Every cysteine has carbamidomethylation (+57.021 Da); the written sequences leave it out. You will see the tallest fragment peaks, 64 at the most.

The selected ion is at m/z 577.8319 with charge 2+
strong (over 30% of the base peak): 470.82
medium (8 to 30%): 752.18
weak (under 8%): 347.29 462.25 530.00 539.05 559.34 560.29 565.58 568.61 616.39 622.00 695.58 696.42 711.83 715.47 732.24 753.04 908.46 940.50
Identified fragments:
470.82	y(9)^2
940.50	y(9)
568.61	precursor-H2O^2
Candidate: DVPGAVWIGLK
Confidence: probable, 90%
Modifications: none
Chemical formula: C55H87N13O14
Theoretical neutral mass: 1153.6495 Da
Precursor mass error: -0.3 ppm
Bonds covered: 1 of 10
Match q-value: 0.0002
Observed mass: 1153.649 Da

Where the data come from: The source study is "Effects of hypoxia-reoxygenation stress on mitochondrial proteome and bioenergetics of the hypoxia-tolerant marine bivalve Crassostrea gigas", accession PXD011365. The sample was sourced from Magallana gigas. Sample conditions: material: gill mitochondria; extract: phosphoprotein-enriched mitochondrial proteins. Digestion enzyme: trypsin. Peptides were fragmented with CID. Fragment masses are of low resolution, good to about 0.5 m/z.